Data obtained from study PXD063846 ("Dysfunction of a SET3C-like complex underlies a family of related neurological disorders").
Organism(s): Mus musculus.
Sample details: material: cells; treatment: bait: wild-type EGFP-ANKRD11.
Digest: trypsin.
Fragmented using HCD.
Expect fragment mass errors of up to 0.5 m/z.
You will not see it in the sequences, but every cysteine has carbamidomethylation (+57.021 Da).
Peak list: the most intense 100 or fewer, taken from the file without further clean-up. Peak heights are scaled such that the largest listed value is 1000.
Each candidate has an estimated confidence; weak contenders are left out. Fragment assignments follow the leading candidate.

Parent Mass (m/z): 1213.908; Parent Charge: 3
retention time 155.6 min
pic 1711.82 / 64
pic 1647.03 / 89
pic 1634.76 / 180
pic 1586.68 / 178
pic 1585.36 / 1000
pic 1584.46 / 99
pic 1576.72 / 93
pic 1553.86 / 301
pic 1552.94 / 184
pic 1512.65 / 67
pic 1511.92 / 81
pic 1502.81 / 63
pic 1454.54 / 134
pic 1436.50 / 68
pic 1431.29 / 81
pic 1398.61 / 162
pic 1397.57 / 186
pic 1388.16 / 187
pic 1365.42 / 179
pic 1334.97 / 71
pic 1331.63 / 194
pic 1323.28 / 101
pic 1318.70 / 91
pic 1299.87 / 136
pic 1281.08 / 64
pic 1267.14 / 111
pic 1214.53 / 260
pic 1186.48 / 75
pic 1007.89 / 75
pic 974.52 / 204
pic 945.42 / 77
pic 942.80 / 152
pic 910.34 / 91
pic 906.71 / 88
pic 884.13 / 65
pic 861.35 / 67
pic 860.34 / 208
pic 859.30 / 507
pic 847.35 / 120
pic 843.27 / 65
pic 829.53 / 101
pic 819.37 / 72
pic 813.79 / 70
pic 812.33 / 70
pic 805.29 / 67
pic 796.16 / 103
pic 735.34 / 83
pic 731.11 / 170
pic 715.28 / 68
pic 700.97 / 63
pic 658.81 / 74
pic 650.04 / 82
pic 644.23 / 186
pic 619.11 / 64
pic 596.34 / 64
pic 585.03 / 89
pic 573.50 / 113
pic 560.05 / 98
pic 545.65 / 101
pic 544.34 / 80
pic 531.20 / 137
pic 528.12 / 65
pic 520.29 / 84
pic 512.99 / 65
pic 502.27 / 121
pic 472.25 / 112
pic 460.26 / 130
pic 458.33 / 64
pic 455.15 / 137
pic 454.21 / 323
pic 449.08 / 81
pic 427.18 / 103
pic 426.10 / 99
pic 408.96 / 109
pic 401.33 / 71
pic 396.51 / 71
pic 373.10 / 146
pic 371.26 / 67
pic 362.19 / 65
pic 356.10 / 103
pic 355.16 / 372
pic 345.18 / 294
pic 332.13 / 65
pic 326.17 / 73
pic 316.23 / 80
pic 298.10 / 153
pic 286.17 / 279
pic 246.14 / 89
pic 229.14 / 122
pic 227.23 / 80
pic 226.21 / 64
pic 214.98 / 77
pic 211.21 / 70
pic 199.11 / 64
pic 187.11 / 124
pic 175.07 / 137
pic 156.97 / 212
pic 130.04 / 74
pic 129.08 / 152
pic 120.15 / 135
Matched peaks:
immonium F: 120.15
a2: 129.08
b2: 156.97
y1: 175.07
y2-NH3: 229.14
y2: 246.14
b3: 286.17
y3: 345.18
b4-H2O: 355.16
b4-H2O+i: 356.10
b4: 373.10
b5-H2O: 454.21
y4: 460.26
b5: 472.25
y5: 531.20
b6: 619.11
y6: 644.23
y12²⁺: 658.81
y13²⁺: 715.28
y21³⁺: 796.16
a8: 819.37
b8: 847.35
y8: 859.30
y8+i: 860.34
y17²⁺: 942.80
y9: 974.52
y26³⁺: 1007.89
y22²⁺: 1267.14
y23²⁺: 1331.63
b12-H2O: 1365.42
y24-H2O²⁺: 1388.16
y24²⁺: 1397.57
y28²⁺: 1634.76
Best hit: GVESVFDIMEM[Oxidation]EDEERNALLQLTDSQIADVAR
Confidence: highly likely
Next best: nothing close
Modifications: oxidation on M11
Elemental formula: C152H247N41O58S2
Intensity explained: 43%
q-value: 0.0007
Protein match: U5 small nuclear ribonucleoprotein 200 kDa helicase (Snrnp200, Q6P4T2)
Location: 1978-2009
Species: Mus musculus
Neutral mass: 3638.702 Da
Residues the ladder does not order: G1-V2, D7-I8, E12-E15, R16-L19, Q21-T23, S25-Q26